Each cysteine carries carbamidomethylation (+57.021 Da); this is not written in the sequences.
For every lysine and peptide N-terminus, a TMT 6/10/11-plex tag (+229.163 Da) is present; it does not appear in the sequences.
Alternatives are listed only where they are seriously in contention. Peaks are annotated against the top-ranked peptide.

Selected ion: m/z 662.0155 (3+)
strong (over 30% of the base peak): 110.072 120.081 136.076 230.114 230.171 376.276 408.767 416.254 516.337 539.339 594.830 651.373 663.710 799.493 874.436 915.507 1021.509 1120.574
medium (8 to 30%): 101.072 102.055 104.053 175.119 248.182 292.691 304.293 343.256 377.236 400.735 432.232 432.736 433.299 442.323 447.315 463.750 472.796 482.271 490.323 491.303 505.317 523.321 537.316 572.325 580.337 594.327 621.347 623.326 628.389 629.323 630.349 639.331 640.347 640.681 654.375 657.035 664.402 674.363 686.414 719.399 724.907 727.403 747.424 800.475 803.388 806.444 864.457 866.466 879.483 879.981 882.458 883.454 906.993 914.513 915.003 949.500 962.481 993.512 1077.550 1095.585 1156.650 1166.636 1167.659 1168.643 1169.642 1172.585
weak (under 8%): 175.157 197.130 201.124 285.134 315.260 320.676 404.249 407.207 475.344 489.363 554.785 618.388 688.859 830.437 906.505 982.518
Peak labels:
376.276	y1
433.299	y2
580.337	y3
727.403	y4
864.457	y5
432.736	y5(2+)
482.271	y6(2+)
432.232	b2
674.363	b4
803.388	b5
874.436	b6
1021.509	b7
1120.574	b8
629.323	b9(2+)
516.337	y3-CH4SO
400.735	y5-CH4SO(2+)
993.512	a7
640.681	precursor-CH4SO(3+)
102.055	imm. E
104.053	imm. M
110.072	imm. H
120.081	imm. F
230.171	cleaved tag
Call: SDLEEAFVHFM[Oxidation]GK 0.99
Elemental formula: C84[13C]8H140N18[15N]2O26S
Calculated mass: 1983.0177 Da
Precursor mass error: +3.5 ppm
Cleavages seen: 10 of 12
Protein match: ADP-dependent glucokinase (Adpgk, G3V784)
Measured neutral mass: 1983.025 Da
Order taken from the database: S1-D2, L3-E4

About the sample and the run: Sample organism: Rattus norvegicus. Sample details: material: adenohypophysis; multiplexed conditions: negative control and GnRH (gonadorelin) treated. The peptides result from digestion with trypsin. Acquisition: HCD on Q Exactive HF.